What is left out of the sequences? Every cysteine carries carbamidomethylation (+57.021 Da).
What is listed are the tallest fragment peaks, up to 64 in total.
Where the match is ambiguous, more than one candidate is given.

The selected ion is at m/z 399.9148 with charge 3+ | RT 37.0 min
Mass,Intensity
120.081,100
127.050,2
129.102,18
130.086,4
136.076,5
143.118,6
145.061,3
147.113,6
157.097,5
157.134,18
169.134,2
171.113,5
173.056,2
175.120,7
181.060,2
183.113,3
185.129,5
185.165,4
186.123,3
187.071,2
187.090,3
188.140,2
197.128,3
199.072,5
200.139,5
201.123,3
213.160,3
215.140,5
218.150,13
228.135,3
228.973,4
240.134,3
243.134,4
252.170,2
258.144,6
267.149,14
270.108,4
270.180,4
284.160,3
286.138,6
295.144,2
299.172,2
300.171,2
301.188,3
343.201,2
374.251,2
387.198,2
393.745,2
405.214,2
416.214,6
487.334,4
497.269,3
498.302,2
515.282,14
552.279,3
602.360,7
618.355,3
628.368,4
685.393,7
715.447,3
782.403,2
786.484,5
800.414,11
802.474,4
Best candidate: ALQVAIDIAKR (prob. 90%)
Modifications: none
Theoretical neutral mass: 1196.7241 Da
Share of listed intensity explained: 14%
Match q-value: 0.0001
Stretches of unproven order: A1-L2, Q3-V4, A9-K10
Marked peaks: 175.12 -> y1, 374.25 -> y3, 487.33 -> y4, 602.36 -> y5, 715.45 -> y6, 786.48 -> y7, 393.75 -> y7²⁺, 185.13 -> b2, 498.30 -> y9-H2O²⁺, 157.13 -> a2

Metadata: The sample: organism: Metallosphaera javensis; material: whole cells; treatment: none (host monoculture). Protease: trypsin. Mass spectrometer: Orbitrap Exploris 480. Fragmentation method: HCD.